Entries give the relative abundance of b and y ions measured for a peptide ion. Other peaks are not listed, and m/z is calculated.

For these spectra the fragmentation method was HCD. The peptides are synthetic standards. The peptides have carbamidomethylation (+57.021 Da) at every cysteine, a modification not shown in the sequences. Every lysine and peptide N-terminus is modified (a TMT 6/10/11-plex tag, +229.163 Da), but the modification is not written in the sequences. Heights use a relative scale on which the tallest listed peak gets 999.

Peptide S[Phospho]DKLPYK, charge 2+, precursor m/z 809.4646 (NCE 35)
(376.276,430) [y1]
(397.169,60) [b1]
(512.195,70) [b2]
(539.339,90) [y2]
(553.871,729) [y5²⁺]
(611.384,190) [y6²⁺]
(636.392,999) [y3]
(749.476,170) [y4]
(1106.734,190) [y5]

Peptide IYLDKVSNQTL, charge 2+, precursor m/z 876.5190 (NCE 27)
(132.102,20) [y1]
(233.150,20) [y2]
(343.254,679) [b1]
(361.208,40) [y3]
(475.251,30) [y4]
(506.318,240) [b2]
(546.347,190) [b5²⁺]
(562.283,30) [y5]
(595.881,470) [b6²⁺]
(619.402,180) [b3]
(639.397,200) [b7²⁺]
(661.352,30) [y6]
(696.419,310) [b8²⁺]
(734.429,759) [b4]
(760.448,969) [b9²⁺]
(810.972,999) [b10²⁺]
(1018.609,430) [y7]
(1091.687,40) [b5]
(1133.636,90) [y8]
(1190.755,70) [b6]
(1246.720,70) [y9]
(1277.787,40) [b7]
(1391.830,20) [b8]
(1409.784,160) [y10]

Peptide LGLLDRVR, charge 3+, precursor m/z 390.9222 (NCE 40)
(175.119,500) [y1]
(215.648,340) [y3²⁺]
(273.161,20) [y4²⁺]
(274.187,230) [y2]
(329.703,30) [y5²⁺]
(343.254,300) [b1]
(386.245,20) [y6²⁺]
(400.276,999) [b2]
(414.756,120) [y7²⁺]
(430.288,70) [y3]
(449.290,20) [b6²⁺]
(513.360,330) [b3]
(545.315,20) [y4]
(626.444,30) [b4]
(658.399,20) [y5]
(741.471,50) [b5]
(828.505,30) [y7]

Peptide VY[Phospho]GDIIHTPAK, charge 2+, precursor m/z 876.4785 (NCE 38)
(329.239,180) [b1]
(376.276,440) [y1]
(447.313,50) [y2]
(544.366,999) [y3]
(572.268,90) [b2]
(629.290,30) [b3]
(645.413,350) [y4]
(744.317,559) [b4]
(782.472,180) [y5]
(857.401,250) [b5]
(895.556,60) [y6]
(970.485,280) [b6]
(1008.640,80) [y7]
(1107.544,160) [b7]

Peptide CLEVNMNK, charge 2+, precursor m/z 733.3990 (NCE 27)
(376.276,839) [y1]
(390.201,889) [b1]
(490.319,340) [y2]
(503.285,450) [b2]
(621.359,559) [y3]
(632.328,999) [b3]
(731.396,869) [b4]
(735.402,819) [y4]
(834.471,769) [y5]
(845.439,440) [b5]
(963.513,529) [y6]
(976.479,290) [b6]
(1076.597,509) [y7]
(1090.522,170) [b7]